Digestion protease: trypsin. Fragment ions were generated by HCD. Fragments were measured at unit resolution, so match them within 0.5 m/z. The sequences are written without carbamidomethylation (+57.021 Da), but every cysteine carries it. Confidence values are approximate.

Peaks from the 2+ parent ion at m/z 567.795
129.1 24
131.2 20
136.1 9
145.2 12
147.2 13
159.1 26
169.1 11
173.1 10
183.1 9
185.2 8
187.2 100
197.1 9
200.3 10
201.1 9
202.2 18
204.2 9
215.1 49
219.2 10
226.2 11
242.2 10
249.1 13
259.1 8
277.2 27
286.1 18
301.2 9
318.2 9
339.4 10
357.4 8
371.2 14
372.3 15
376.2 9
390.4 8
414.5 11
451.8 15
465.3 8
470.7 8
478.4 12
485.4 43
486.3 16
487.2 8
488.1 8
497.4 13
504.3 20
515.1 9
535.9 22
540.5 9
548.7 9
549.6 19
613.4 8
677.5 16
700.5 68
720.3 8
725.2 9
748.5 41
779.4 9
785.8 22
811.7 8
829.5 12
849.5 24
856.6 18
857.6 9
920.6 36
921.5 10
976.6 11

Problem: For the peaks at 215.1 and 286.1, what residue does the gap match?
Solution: For a gap of 71.0, the match is alanine (A), with residue mass 71.0.

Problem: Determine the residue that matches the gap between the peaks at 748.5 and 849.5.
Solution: Observed 101.0, residue mass 101.0, matched to threonine (T).

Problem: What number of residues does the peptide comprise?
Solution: Residue count: 11.

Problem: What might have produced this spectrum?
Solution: DVATAQAM(ox)LAK
Confidence: confident

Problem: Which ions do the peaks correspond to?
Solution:
147.2: y1
478.4: y4
677.5: y6
339.4: y6^2+
748.5: y7
849.5: y8
920.6: y9
215.1: b2
286.1: b3
129.1: y1-H2O
200.3: y2-H2O
197.1: b2-H2O
187.2: a2
921.5: y9 iso1

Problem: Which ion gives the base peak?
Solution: For m/z 187.2, the assignment is a2: the first 2 residues (DV), charge 1+, minus CO.